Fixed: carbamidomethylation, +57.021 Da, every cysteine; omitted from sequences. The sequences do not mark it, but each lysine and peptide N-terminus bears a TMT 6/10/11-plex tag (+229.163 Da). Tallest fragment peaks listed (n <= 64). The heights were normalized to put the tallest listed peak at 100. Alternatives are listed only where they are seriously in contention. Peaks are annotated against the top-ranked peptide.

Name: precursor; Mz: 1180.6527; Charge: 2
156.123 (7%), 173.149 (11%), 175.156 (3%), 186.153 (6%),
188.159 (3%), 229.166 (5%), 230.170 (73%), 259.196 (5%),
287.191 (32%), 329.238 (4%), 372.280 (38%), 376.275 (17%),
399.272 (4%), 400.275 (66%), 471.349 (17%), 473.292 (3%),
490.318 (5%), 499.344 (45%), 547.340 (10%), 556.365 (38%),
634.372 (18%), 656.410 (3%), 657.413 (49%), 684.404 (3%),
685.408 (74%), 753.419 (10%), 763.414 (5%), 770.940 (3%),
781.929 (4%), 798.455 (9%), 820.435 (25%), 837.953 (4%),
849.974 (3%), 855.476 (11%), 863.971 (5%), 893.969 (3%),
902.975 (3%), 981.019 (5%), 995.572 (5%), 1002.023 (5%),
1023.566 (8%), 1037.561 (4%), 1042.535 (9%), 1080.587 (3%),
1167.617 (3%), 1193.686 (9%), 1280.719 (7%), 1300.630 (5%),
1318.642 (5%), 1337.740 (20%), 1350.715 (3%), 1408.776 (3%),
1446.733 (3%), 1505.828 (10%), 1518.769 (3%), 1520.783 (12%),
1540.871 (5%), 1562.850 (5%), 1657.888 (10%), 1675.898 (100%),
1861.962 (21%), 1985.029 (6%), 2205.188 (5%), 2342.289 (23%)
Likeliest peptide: none found
Neutral mass: 2359.291 Da

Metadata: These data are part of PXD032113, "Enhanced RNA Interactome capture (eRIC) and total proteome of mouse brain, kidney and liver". Sampled organism(s): Mus musculus. Digest: trypsin. Data acquired on Orbitrap Fusion Lumos.